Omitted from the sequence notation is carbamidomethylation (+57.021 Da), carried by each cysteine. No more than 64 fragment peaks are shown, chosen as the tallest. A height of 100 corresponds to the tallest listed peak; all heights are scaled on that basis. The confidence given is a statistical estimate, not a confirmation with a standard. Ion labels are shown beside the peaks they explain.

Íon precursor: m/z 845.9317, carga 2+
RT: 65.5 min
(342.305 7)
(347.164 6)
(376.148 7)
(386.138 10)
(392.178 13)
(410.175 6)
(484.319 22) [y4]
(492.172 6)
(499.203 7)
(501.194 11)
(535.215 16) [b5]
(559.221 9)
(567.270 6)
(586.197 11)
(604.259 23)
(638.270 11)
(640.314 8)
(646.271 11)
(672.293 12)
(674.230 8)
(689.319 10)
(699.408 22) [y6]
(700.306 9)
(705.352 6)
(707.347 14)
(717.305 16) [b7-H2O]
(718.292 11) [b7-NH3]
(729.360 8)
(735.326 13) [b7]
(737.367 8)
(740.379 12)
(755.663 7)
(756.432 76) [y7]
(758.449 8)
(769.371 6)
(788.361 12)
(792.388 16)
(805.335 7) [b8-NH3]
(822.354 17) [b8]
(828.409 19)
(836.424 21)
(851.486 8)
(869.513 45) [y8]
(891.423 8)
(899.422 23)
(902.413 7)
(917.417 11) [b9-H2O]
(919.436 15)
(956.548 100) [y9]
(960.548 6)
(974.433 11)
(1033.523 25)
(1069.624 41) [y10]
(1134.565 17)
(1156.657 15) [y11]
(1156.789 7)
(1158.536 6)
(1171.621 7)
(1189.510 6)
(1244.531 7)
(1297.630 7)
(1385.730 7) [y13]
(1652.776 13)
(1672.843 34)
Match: AFSDNSLSIGNTPLVR 0.99
Modified residues: none
Theoretical neutral mass: 1689.8686 Da
Mass error: -11.7 ppm
Share of listed intensity explained: 44%
Bond coverage: 8 of 15
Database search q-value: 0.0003

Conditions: Proteins were cut into peptides with trypsin. MS instrument: timsTOF Pro.